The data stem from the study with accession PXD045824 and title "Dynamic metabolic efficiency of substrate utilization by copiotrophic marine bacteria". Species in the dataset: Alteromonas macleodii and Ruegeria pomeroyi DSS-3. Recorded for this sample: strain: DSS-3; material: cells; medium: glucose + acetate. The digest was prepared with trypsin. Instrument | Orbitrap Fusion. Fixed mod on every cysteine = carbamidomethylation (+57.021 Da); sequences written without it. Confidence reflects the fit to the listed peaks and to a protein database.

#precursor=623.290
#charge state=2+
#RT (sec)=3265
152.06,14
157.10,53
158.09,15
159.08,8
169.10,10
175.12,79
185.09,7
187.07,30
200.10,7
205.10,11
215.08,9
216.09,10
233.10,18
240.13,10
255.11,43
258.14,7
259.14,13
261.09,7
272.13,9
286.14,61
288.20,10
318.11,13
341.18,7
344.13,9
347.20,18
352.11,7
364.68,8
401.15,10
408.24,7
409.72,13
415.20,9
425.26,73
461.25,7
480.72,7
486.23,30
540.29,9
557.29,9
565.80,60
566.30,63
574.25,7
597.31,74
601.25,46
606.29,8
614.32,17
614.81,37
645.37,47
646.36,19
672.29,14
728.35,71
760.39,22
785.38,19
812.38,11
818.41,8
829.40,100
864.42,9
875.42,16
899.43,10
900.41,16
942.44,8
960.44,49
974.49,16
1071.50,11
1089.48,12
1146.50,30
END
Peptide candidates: {"VGEMTMGDHLR": "99%"}
PTMs: none
Formula: C50H84N16O17S2
Bond coverage: 10 of 10
Species: Ruegeria pomeroyi
Measured neutral mass: 1244.565 Da
Explained peaks: 829.40 (y7), 175.12 (y1), 597.31 (y5), 425.26 (y3), 728.35 (y6), 286.14 (b3), 157.10 (b2), 960.44 (y8), 1146.50 (y10), 187.07 (int(GE)), 233.10 (int(MT)), 158.09 (y1-NH3), 318.11 (int(GEM)), 1089.48 (y9), 205.10 (int(MT-CO)), 812.38 (y7-NH3), 288.20 (y2), 215.08 (int(MT-H2O)), 540.29 (y4), 415.20 (y7++), 159.08 (int(GE-CO)), 364.68 (y6++), 258.14 (a3), 408.24 (y3-NH3), 261.09 (int(EM)), 480.72 (y8++)
Likely co-fragmented peptide: DRVDDALNATR [z=2] - 272.13 (b2), 347.20 (y3), 461.25 (y4), 486.23 (b4), 601.25 (b5), 645.37 (y6), 672.29 (b6), 760.39 (y7), 785.38 (b7), 875.42 (y8), 899.43 (b8), 974.49 (y9), 1071.50 (b10)